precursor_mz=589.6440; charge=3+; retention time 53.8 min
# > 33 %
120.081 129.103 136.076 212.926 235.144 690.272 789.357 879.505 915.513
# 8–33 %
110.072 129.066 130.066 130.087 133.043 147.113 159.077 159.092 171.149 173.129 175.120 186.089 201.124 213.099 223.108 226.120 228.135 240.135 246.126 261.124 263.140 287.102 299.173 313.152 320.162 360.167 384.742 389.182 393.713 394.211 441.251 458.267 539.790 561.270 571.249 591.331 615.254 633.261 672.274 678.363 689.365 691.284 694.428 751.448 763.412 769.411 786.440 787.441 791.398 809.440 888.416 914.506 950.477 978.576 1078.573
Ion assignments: 213.099 = y2+; 360.167 = y3+; 633.261 = y6+; 789.357 = y8+; 888.416 = y9+; 129.066 = b2+; 694.428 = b7+; 751.448 = b8+; 879.505 = b9+; 978.576 = b10+; 615.254 = y6-H2O+; 672.274 = y7-H2O+; 226.120 = b5-NH3++; 769.411 = b16-NH3++; 299.173 = internal LGQ; 110.072 = H immonium; 120.081 = F immonium
Candidates:
1. GANKPLLGQVVGTGDFHG (almost certain, 99%)
Modifications: none
Molecular formula: C78H123N23O24
Calculated monoisotopic mass: 1765.9111 Da
Intensity explained: 25%
Bond coverage: 8 of 17
Protein match: Uncharacterized protein isoform X1 (si:dkey-4e7.3, A0A8M2BES5)
Peptide ends: one end was not made by the enzyme

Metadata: Sample species: Danio rerio. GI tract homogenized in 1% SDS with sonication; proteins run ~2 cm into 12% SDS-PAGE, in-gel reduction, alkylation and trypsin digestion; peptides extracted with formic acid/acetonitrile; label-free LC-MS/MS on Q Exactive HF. Conditions of this sample: material: gastrointestinal tract. Protease: trypsin. The instrument was Q Exactive HF, and the fragmentation method was HCD.